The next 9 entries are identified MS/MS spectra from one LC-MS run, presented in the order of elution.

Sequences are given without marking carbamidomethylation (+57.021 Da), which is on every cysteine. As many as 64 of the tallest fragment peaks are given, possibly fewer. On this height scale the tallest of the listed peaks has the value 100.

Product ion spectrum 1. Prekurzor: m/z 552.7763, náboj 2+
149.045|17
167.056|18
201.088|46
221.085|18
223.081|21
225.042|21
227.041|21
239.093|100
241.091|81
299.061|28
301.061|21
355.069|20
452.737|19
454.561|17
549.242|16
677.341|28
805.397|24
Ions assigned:
549.242	y4
677.341	y5 +K
805.397	y6 +Q
452.737	y7++ +V
201.088	b2 +AE
Candidate sequences:
- AEVQKNMER (confidence 0.99)
Protein: Trigger factor (tig, Q9I2U2) | Organism: Pseudomonas aeruginosa

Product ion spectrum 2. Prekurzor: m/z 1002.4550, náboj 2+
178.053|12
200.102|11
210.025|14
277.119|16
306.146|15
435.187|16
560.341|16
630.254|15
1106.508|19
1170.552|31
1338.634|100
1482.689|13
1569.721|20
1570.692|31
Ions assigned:
560.341	y5
1170.552	y10
1338.634	y12 +PA
1482.689	y14 +GS
1569.721	y15 +S
306.146	b3 +TGF
435.187	b4 +E
200.102	internal AQ
277.119	internal FE
Candidate sequences:
- TGFESGSPASCDTFKAQTL (confidence 0.90)
Protein: Neutral zinc metallopeptidase (PA4717, Q9HV81) | Organism: Pseudomonas aeruginosa

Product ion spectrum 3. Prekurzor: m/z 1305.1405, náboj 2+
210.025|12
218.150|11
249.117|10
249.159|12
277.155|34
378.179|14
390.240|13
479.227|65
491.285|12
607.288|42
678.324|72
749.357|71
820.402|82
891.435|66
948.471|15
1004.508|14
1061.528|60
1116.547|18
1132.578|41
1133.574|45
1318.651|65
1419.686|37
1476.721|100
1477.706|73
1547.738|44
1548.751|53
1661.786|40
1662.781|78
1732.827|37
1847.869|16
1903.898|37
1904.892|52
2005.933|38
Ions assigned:
218.150	y2 +AK
378.179	y3 +C
479.227	y4 +T
607.288	y5 +Q
678.324	y6 +A
749.357	y7 +A
820.402	y8 +A
891.435	y9 +A
1004.508	y10 +L
1061.528	y11 +G
1132.578	y12 +A
1318.651	y14 +GE
1419.686	y15 +T
1476.721	y16 +G
1547.738	y17 +A
1661.786	y18 +N
1732.827	y19 +A
1903.898	y21 +GN
277.155	b2 +YL
390.240	b3 +L
491.285	b4 +T
948.471	b9
1133.574	b11 +NA
1477.706	b15
1548.751	b16 +A
1116.547	b11-NH3
249.159	a2
1662.781	y18 isotope
1904.892	y21 isotope
Candidate sequences:
- YLLTNTGNANAGTGEAGLAAAAQTCAK (confidence 0.99)
Protein: Arginine biosynthesis bifunctional protein ArgJ (argJ, Q9HW04) | Organism: Pseudomonas aeruginosa

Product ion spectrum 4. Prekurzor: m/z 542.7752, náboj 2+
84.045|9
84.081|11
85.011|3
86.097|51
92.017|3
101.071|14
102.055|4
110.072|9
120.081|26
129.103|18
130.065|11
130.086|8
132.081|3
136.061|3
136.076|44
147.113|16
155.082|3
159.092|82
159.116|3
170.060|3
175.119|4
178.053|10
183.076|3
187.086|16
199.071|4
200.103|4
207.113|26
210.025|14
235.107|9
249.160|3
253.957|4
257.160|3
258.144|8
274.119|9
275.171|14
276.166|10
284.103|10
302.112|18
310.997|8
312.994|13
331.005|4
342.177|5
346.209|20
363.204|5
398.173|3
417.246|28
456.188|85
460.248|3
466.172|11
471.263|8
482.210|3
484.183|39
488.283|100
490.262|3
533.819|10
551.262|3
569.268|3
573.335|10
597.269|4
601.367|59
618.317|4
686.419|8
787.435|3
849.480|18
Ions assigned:
147.113	y1 +K
275.171	y2 +Q
346.209	y3 +A
417.246	y4 +A
488.283	y5 +A
601.367	y6 +I
183.076	b2 +(-17.03)-QA
484.183	b4 +DW
597.269	b5 +I
129.103	y1-H2O
130.086	y1-NH3
257.160	y2-H2O
258.144	y2-NH3
466.172	b4-H2O
84.045	a1
155.082	a2
456.188	a4
569.268	a5
200.103	internal AQ
274.119	internal DW-CO
302.112	internal DW
342.177	internal AAAQ
84.081	K-NH3 immonium
86.097	L/I immonium
101.071	Q immonium
159.092	W immonium
Candidate sequences:
- (-17.03)-QADWIAAAQK (confidence 0.99)
Protein: Heme-transport protein, PhuT (phuT, Q9HV90) | Organism: Pseudomonas aeruginosa

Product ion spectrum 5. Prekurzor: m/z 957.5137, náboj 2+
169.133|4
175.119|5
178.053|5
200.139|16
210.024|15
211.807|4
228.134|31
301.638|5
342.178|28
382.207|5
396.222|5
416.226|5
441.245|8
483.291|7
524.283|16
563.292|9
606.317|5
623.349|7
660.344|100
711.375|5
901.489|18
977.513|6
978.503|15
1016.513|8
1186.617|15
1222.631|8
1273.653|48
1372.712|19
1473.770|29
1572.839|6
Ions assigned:
175.119	y1 +R
563.292	y4 +PQY
660.344	y5 +P
901.489	y7 +QL
1016.513	y8 +D
1186.617	y10 +GL
1273.653	y11 +S
1372.712	y12 +V
1473.770	y13 +T
1572.839	y14 +V
228.134	b2 +NL
342.178	b3 +N
441.245	b4 +V
524.283	b5-H2O
623.349	b6-H2O
711.375	b7-NH3
200.139	a2
Candidate sequences:
- NLNVTVSGLDQLPPQYR (confidence 0.90)
Protein: Carbonic anhydrase (PA4676, Q9HVB9) | Organism: Pseudomonas aeruginosa

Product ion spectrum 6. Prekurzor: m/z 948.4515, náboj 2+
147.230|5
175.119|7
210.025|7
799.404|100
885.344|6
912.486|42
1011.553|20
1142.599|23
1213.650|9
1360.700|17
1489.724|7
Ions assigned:
175.119	y1 +R
799.404	y9
912.486	y10 +L
1011.553	y11 +V
1142.599	y12 +M
1360.700	y14 +FA
1489.724	y15 +E
885.344	b8
Candidate sequences:
- YGGEEFAMVLPGTSPGGAR (confidence 0.90)
Protein: diguanylate cyclase (wspR, Q9HXT9) | Organism: Pseudomonas aeruginosa

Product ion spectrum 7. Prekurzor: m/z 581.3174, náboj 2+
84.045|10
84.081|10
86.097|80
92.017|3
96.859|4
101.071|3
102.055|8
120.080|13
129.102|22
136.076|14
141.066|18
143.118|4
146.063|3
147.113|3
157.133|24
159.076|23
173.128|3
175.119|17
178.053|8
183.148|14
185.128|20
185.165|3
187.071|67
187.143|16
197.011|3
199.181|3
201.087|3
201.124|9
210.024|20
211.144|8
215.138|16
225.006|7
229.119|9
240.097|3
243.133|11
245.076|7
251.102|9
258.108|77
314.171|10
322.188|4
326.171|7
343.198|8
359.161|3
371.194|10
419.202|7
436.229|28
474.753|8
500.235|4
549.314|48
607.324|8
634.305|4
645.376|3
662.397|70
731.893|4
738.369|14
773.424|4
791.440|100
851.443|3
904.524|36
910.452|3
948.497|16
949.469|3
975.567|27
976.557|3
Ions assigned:
175.119	y1 +R
322.188	y2 +F
436.229	y3 +N
549.314	y4 +I
662.397	y5 +L
791.440	y6 +E
904.524	y7 +L
975.567	y8 +A
187.071	b2 +GE
258.108	b3 +A
371.194	b4 +L
500.235	b5 +E
419.202	y3-NH3
645.376	y5-NH3
773.424	y6-H2O
240.097	b3-H2O
159.076	a2
343.198	a4
157.133	internal AL-CO
185.128	internal AL
201.087	internal EA
215.138	internal LE-CO
243.133	internal LE
314.171	internal EAL
84.045	E-H2O immonium
86.097	L/I immonium
102.055	E immonium
120.080	F immonium
Candidate sequences:
- GEALELINFR (confidence 0.99)
Protein: Isoleucine--tRNA ligase (ileS, Q9HVM4) | Organism: Pseudomonas aeruginosa

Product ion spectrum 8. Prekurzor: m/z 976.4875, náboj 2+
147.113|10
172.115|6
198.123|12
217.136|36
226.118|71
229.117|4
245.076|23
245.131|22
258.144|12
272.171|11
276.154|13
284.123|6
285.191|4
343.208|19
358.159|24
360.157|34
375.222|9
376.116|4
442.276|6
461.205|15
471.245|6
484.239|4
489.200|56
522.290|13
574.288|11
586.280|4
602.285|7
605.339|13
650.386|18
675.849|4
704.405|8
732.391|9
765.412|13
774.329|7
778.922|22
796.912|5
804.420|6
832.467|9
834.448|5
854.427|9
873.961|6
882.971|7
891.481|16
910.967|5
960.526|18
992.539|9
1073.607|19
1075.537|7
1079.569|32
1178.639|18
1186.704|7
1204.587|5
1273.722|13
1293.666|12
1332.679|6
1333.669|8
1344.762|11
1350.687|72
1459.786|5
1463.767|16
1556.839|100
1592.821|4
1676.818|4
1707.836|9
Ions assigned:
147.113	y1 +K
276.154	y2 +E
375.222	y3 +V
522.290	y4 +F
650.386	y5 +K
765.412	y6 +D
992.539	y8 +NI
1079.569	y9 +S
1178.639	y10 +V
1293.666	y11 +D
1350.687	y12 +G
675.849	y12++
1463.767	y13 +I
732.391	y13++
1592.821	y14 +E
796.912	y14++
1707.836	y15 +D
854.427	y15++
910.967	y16++ +L
245.131	b2 +ML
360.157	b3 +D
489.200	b4 +E
602.285	b5 +I
774.329	b7 +GD
1676.818	b15
258.144	y2-H2O
1332.679	y12-H2O
1333.669	y12-NH3
217.136	a2
461.205	a4
574.288	a5
229.117	internal LD
245.076	internal DE
358.159	internal LDE
471.245	internal LDEI
Candidate sequences:
- MLDEIGDVSNIDKFVEK (confidence 0.99)
Protein: Citrate synthase (gltA, P14165) | Organism: Pseudomonas aeruginosa
Likely co-fragmented peptide: GLPQPDASLLQQVYVAPR (2+, m/z 976.53): y2 272.171, y3 343.208, y4 442.276, y5 605.339, y6 704.405, y7 832.467, y8 960.526, y9 1073.607, y11 1273.722, y12 1344.762, y13 1459.786, y14 1556.839

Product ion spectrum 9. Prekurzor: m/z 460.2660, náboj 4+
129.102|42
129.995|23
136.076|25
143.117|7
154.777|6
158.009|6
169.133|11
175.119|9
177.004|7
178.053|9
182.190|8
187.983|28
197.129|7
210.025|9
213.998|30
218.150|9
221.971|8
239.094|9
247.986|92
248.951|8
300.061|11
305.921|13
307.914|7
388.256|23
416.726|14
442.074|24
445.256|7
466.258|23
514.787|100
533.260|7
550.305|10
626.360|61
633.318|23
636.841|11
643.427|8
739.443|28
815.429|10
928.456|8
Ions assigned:
175.119	y1 +R
416.726	y7++
466.258	y8++ +V
514.787	y9++ +P
550.305	y10++ +A
626.360	b5
739.443	b6 +I
Candidate sequences:
- IRQLDIAPVVAEAMRR (confidence 0.90)
Protein: Ribose-phosphate pyrophosphokinase (prs, Q9HVC5) | Organism: Pseudomonas aeruginosa

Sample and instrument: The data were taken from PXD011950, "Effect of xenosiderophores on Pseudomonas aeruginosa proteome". Species of origin: Pseudomonas aeruginosa PAO1. Recorded for this sample: strain: PAO1; material: cell lysate; medium: iron-starvation medium. Protein cleavage by trypsin. The instrument used was Q Exactive.